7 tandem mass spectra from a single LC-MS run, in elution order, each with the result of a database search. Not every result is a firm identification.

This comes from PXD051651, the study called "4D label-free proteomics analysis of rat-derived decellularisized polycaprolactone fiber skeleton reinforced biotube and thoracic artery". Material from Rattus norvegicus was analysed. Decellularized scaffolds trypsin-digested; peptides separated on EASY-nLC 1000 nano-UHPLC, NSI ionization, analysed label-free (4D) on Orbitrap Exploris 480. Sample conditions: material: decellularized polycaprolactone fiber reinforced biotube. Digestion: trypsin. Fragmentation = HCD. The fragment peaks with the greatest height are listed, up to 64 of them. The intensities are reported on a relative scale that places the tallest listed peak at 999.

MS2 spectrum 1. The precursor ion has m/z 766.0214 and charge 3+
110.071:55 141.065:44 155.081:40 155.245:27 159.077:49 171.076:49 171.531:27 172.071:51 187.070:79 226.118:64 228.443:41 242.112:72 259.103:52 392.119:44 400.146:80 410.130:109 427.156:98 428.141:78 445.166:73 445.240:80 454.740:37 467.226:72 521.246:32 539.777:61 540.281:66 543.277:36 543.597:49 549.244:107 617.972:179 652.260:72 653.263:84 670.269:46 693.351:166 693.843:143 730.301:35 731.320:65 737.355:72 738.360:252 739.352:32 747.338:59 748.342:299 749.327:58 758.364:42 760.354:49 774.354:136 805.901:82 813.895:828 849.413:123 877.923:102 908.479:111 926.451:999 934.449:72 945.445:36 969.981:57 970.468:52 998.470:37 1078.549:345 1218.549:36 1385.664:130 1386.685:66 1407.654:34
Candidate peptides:
1) GENGSPGAP[Oxidation]GAP[Oxidation]GHP[Oxidation]GPP[Oxidation]GPVGPSGK [35%]
Assigned peaks:
110.071 55 imm(H)
141.065 44 unknown
155.081 40 internal PG
155.245 27 unknown
159.077 49 a2
171.076 49 internal P[Oxidation]G
171.531 27 unknown
172.071 51 internal NG
187.070 79 b2
226.118 64 internal PGA
228.443 41 unknown
242.112 72 internal GSP
259.103 52 internal NGS
392.119 44 unknown
400.146 80 unknown
410.130 109 unknown
427.156 98 b5-H2O
428.141 78 b5-NH3
445.166 73 b5
445.240 80 y5
454.740 37 y10²⁺
467.226 72 internal PGAP[Oxidation]GA
521.246 32 unknown
539.777 61 y12²⁺
540.281 66 y12²⁺+i
543.277 36 unknown
543.597 49 unknown
549.244 107 unknown
617.972 179 unknown
652.260 72 b8-H2O
653.263 84 unknown
670.269 46 b8
693.351 166 y15²⁺
693.843 143 unknown
730.301 35 unknown
731.320 65 unknown
737.355 72 unknown
738.360 252 unknown
739.352 32 unknown
747.338 59 unknown
748.342 299 unknown
749.327 58 unknown
758.364 42 unknown
760.354 49 parent-NH3³⁺
774.354 136 unknown
805.901 82 unknown
813.895 828 y18²⁺
849.413 123 y19²⁺
877.923 102 y20²⁺
908.479 111 y10
926.451 999 y21²⁺
934.449 72 unknown
945.445 36 unknown
969.981 57 unknown
970.468 52 unknown
998.470 37 y23²⁺
1078.549 345 y12
1218.549 36 unknown
1385.664 130 y15
1386.685 66 unknown
1407.654 34 unknown

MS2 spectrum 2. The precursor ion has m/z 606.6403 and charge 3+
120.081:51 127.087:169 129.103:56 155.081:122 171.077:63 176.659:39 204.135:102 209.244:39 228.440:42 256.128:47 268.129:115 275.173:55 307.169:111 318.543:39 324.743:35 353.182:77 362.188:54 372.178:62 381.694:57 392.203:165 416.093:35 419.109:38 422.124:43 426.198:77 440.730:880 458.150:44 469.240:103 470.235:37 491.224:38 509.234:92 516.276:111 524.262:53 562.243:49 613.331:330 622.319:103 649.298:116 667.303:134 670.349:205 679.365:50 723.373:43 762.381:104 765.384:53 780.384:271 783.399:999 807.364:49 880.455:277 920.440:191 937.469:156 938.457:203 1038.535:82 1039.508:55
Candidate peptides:
1) TGPP[Oxidation]GPSGITGPP[Oxidation]GPP[Oxidation]GAAGK [70%]
Assigned peaks:
120.081 51 unknown
127.087 169 internal GP-CO
129.103 56 y1-H2O
155.081 122 internal GP
171.077 63 internal P[Oxidation]G
176.659 39 unknown
204.135 102 y2
209.244 39 unknown
228.440 42 unknown
256.128 47 b3
268.129 115 internal GPP[Oxidation]
275.173 55 y3
307.169 111 y7²⁺
318.543 39 unknown
324.743 35 unknown
353.182 77 unknown
362.188 54 unknown
372.178 62 unknown
381.694 57 unknown
392.203 165 y9²⁺
416.093 35 unknown
419.109 38 unknown
422.124 43 unknown
426.198 77 b5
440.730 880 y10²⁺
458.150 44 unknown
469.240 103 y11²⁺
470.235 37 unknown
491.224 38 unknown
509.234 92 internal PP[Oxidation]GPSG
516.276 111 y6
524.262 53 unknown
562.243 49 unknown
613.331 330 y7
622.319 103 unknown
649.298 116 b8-H2O
667.303 134 b8
670.349 205 y8
679.365 50 unknown
723.373 43 unknown
762.381 104 b9-H2O
765.384 53 unknown
780.384 271 b9
783.399 999 y9
807.364 49 unknown
880.455 277 y10
920.440 191 b11-H2O
937.469 156 y11
938.457 203 b11
1038.535 82 y12
1039.508 55 unknown

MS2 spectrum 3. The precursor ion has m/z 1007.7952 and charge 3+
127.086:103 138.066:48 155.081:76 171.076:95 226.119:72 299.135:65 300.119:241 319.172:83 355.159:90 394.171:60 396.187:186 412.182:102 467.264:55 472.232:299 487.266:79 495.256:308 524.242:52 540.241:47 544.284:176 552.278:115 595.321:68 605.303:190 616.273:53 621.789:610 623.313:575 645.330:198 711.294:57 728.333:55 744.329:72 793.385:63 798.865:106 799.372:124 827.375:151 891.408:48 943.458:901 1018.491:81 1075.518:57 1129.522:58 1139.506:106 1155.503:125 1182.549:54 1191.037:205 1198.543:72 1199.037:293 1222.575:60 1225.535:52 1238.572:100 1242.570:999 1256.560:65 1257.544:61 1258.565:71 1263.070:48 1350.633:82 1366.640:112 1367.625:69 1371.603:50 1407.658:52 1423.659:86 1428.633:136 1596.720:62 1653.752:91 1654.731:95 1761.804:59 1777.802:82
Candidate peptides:
1) EGQTC[Carbamidomethyl]TMTC[Carbamidomethyl]QFSVPNVKSEWFRNGR at M+2 [20%]
2) LAPTEASC[Carbamidomethyl]QGVQC[Carbamidomethyl]PP[Oxidation]GQRC[Carbamidomethyl]QMESGKAR at M+2 [10%]
3) LAPTEASC[Carbamidomethyl]QGVQC[Carbamidomethyl]PPGQRC[Carbamidomethyl]QM[Oxidation]ESGKAR at M+2 [5%]
Assigned peaks under the best match:
127.086 103 unknown
138.066 48 unknown
155.081 76 unknown
171.076 95 unknown
226.119 72 unknown
299.135 65 unknown
300.119 241 unknown
319.172 83 unknown
355.159 90 unknown
394.171 60 unknown
396.187 186 unknown
412.182 102 unknown
467.264 55 unknown
472.232 299 unknown
487.266 79 unknown
495.256 308 unknown
524.242 52 unknown
540.241 47 unknown
544.284 176 unknown
552.278 115 unknown
595.321 68 unknown
605.303 190 unknown
616.273 53 unknown
621.789 610 unknown
623.313 575 unknown
645.330 198 unknown
711.294 57 unknown
728.333 55 unknown
744.329 72 unknown
793.385 63 unknown
798.865 106 unknown
799.372 124 unknown
827.375 151 unknown
891.408 48 unknown
943.458 901 unknown
1018.491 81 unknown
1075.518 57 unknown
1129.522 58 unknown
1139.506 106 unknown
1155.503 125 unknown
1182.549 54 unknown
1191.037 205 unknown
1198.543 72 unknown
1199.037 293 unknown
1222.575 60 y20²⁺
1225.535 52 unknown
1238.572 100 unknown
1242.570 999 unknown
1256.560 65 unknown
1257.544 61 unknown
1258.565 71 unknown
1263.070 48 unknown
1350.633 82 unknown
1366.640 112 unknown
1367.625 69 unknown
1371.603 50 unknown
1407.658 52 unknown
1423.659 86 unknown
1428.633 136 unknown
1596.720 62 unknown
1653.752 91 unknown
1654.731 95 unknown
1761.804 59 unknown
1777.802 82 unknown

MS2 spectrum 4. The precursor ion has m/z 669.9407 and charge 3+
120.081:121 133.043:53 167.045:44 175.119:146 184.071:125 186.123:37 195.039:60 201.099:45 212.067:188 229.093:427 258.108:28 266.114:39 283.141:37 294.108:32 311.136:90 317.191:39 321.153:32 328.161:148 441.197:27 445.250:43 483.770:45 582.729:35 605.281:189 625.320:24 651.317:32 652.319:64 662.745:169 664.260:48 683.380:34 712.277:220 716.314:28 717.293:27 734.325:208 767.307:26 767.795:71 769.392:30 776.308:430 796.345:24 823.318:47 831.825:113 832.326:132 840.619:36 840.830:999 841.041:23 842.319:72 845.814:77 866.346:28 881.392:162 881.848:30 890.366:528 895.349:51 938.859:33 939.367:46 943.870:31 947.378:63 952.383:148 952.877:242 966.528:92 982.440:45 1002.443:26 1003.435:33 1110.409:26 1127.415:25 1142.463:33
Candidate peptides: none found

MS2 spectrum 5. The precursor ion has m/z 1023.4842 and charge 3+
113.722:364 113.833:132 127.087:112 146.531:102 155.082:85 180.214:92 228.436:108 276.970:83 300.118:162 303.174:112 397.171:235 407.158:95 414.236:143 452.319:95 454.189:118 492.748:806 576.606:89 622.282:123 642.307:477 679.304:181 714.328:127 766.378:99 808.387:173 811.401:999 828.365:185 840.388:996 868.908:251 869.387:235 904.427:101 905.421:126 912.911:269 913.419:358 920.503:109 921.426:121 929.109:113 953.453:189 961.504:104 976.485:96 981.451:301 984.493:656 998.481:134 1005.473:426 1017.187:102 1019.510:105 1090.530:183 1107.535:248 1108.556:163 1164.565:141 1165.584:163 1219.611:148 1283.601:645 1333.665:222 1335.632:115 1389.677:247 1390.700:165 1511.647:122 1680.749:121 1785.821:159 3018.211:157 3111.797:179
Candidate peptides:
1) GPQGLQGQQGGVGPAGPP[Oxidation]GEP[Oxidation]GEP[Oxidation]GPM[Oxidation]GPIGAR [20%]
2) GPQGLQGQQGGVGPAGPP[Oxidation]GEP[Oxidation]GEP[Oxidation]GP[Oxidation]MGPIGAR [5%]
3) GPQGLQGQQGGVGPAGPP[Oxidation]GEP[Oxidation]GEP[Oxidation]GPMGP[Oxidation]IGAR [5%]
Assigned peaks under the best match:
113.722 364 unknown
113.833 132 unknown
127.087 112 a2
146.531 102 unknown
155.082 85 b2
180.214 92 unknown
228.436 108 unknown
276.970 83 unknown
300.118 162 internal P[Oxidation]GE
303.174 112 y3
397.171 235 internal PP[Oxidation]GE
407.158 95 unknown
414.236 143 unknown
452.319 95 unknown
454.189 118 unknown
492.748 806 y10²⁺
576.606 89 unknown
622.282 123 unknown
642.307 477 y13²⁺
679.304 181 unknown
714.328 127 unknown
766.378 99 b8
808.387 173 y17-CH4SO²⁺
811.401 999 unknown
828.365 185 unknown
840.388 996 y17²⁺
868.908 251 y18²⁺
869.387 235 unknown
904.427 101 y19²⁺
905.421 126 unknown
912.911 269 unknown
913.419 358 unknown
920.503 109 unknown
921.426 121 unknown
929.109 113 unknown
953.453 189 unknown
961.504 104 unknown
976.485 96 unknown
981.451 301 y21²⁺
984.493 656 y10
998.481 134 unknown
1005.473 426 unknown
1017.187 102 unknown
1019.510 105 unknown
1090.530 183 b12-NH3
1107.535 248 b12
1108.556 163 unknown
1164.565 141 b13
1165.584 163 unknown
1219.611 148 unknown
1283.601 645 y13
1333.665 222 unknown
1335.632 115 unknown
1389.677 247 b16
1390.700 165 unknown
1511.647 122 unknown
1680.749 121 unknown
1785.821 159 b20
3018.211 157 unknown
3111.797 179 unknown

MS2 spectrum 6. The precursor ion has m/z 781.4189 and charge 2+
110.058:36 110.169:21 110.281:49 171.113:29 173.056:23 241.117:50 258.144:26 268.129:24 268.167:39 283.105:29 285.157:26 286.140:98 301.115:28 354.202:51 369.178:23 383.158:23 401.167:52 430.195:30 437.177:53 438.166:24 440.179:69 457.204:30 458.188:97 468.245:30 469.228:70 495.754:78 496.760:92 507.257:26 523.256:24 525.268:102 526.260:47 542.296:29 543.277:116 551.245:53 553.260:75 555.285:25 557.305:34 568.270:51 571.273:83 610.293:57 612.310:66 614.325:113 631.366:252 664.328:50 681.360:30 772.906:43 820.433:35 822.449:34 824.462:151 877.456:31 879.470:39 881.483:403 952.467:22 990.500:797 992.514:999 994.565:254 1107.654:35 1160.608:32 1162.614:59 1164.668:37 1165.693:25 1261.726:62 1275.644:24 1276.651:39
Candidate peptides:
1) EGNPGLLGPIGP[Oxidation]P[Oxidation]GVR [70%]
Assigned peaks:
110.058 36 unknown
110.169 21 unknown
110.281 49 unknown
171.113 29 unknown
173.056 23 unknown
241.117 50 unknown
258.144 26 unknown
268.129 24 unknown
268.167 39 internal PGL
283.105 29 b3-H2O
285.157 26 unknown
286.140 98 unknown
301.115 28 b3
354.202 51 unknown
369.178 23 unknown
383.158 23 unknown
401.167 52 unknown
430.195 30 unknown
437.177 53 b5-H2O
438.166 24 b5-NH3
440.179 69 unknown
457.204 30 unknown
458.188 97 unknown
468.245 30 unknown
469.228 70 unknown
495.754 78 unknown
496.760 92 unknown
507.257 26 unknown
523.256 24 unknown
525.268 102 unknown
526.260 47 unknown
542.296 29 unknown
543.277 116 unknown
551.245 53 b6-NH3
553.260 75 unknown
555.285 25 unknown
557.305 34 y5
568.270 51 b6
571.273 83 unknown
610.293 57 unknown
612.310 66 unknown
614.325 113 y6
631.366 252 y13²⁺
664.328 50 b7-NH3
681.360 30 b7
772.906 43 parent-NH3²⁺
820.433 35 unknown
822.449 34 unknown
824.462 151 y8
877.456 31 unknown
879.470 39 unknown
881.483 403 y9
952.467 22 unknown
990.500 797 unknown
992.514 999 unknown
994.565 254 y10
1107.654 35 y11
1160.608 32 unknown
1162.614 59 unknown
1164.668 37 y12
1165.693 25 unknown
1261.726 62 y13
1275.644 24 unknown
1276.651 39 unknown

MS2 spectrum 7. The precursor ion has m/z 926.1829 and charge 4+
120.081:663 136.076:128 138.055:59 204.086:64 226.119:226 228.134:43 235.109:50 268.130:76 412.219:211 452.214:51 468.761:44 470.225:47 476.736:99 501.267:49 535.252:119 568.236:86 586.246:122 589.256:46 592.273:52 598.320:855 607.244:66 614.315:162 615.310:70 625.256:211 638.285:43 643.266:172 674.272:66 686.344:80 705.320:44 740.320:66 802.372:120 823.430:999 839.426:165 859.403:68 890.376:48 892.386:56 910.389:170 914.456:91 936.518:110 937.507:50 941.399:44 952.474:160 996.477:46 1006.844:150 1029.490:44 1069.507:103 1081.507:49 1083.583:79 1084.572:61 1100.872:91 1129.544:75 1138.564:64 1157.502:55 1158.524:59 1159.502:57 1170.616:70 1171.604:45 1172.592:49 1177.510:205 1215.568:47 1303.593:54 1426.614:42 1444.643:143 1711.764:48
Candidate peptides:
1) TGDSGPAGPP[Oxidation]GPP[Oxidation]GPP[Oxidation]GPP[Oxidation]GPPSGGYDFSFLPQPPQEK [35%]
Assigned peaks:
120.081 663 imm(F)
136.076 128 imm(Y)
138.055 59 unknown
204.086 64 unknown
226.119 226 internal PQ
228.134 43 unknown
235.109 50 internal FS
268.130 76 internal GPP[Oxidation]
412.219 211 y7²⁺
452.214 51 internal PPQE
468.761 44 y8²⁺
470.225 47 unknown
476.736 99 unknown
501.267 49 y4
535.252 119 internal PP[Oxidation]GPP[Oxidation]G
568.236 86 b7-H2O
586.246 122 b7
589.256 46 unknown
592.273 52 unknown
598.320 855 y5
607.244 66 unknown
614.315 162 unknown
615.310 70 unknown
625.256 211 b8-H2O
638.285 43 unknown
643.266 172 b8
674.272 66 unknown
686.344 80 unknown
705.320 44 unknown
740.320 66 b9
802.372 120 unknown
823.430 999 y7
839.426 165 unknown
859.403 68 unknown
890.376 48 unknown
892.386 56 b11-H2O
910.389 170 b11
914.456 91 unknown
936.518 110 y8
937.507 50 unknown
941.399 44 unknown
952.474 160 unknown
996.477 46 unknown
1006.844 150 unknown
1029.490 44 unknown
1069.507 103 unknown
1081.507 49 unknown
1083.583 79 y9
1084.572 61 unknown
1100.872 91 unknown
1129.544 75 y21²⁺
1138.564 64 unknown
1157.502 55 unknown
1158.524 59 unknown
1159.502 57 b14-H2O
1170.616 70 y10
1171.604 45 unknown
1172.592 49 unknown
1177.510 205 b14
1215.568 47 unknown
1303.593 54 unknown
1426.614 42 b17-H2O
1444.643 143 b17
1711.764 48 b20